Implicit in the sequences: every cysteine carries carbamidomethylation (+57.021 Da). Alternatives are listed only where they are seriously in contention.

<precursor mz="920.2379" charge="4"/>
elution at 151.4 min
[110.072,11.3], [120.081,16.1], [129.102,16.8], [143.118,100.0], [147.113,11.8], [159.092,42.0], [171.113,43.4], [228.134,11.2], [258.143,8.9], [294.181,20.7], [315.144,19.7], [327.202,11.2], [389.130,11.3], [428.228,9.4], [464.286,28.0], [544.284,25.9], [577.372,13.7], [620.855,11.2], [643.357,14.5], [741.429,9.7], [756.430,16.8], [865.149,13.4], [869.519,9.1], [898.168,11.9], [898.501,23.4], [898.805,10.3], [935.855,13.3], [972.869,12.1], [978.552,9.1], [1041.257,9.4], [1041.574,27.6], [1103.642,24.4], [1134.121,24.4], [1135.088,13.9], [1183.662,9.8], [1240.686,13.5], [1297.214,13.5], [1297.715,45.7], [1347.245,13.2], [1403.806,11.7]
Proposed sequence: GLSDGEWQLVLNVWGKVEADLAGHGQEVLIGLFK
Probability correct: 90%
Formula: C169H261N43O49; Calculated monoisotopic mass: 3676.9253 Da; Error: -0.8 ppm; Backbone bonds with an ion: 16 of 33; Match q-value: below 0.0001; From protein: Myoglobin (Mb, P04247); Residues: 2-35; Organism: Mus musculus; Order not shown by the fragments: G1-L2, D4-W7, L11-N12, W14-D20, L21-A22, G25-L29, G31-L32
Peak annotations:
- 147.113: y1
- 294.181: y2
- 464.286: y4
- 577.372: y5
- 1103.642: y10
- 1240.686: y11
- 620.855: y11^2
- 1297.715: y12
- 741.429: y14^2
- 1134.121: y21^2
- 1183.662: y22^2
- 1297.214: y24^2
- 865.149: y24^3
- 898.168: y25^3
- 935.855: y26^3
- 978.552: y27^3
- 171.113: b2
- 258.143: b3
- 129.102: y1-H2O
- 143.118: a2
- 228.134: internal LN
- 315.144: internal WQ
- 327.202: internal VLN
- 389.130: internal SDGE
- 428.228: internal WQL
- 110.072: immonium H
- 120.081: immonium F
- 159.092: immonium W
- 898.501: y25^3 iso1

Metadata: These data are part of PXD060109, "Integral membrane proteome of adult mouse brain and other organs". The sample under study is from Mus musculus. Recorded for this sample: genotype: wild type; material: heart; extract: integral membrane fraction (carbonate-extracted); time: adult. Cleaved with trypsin.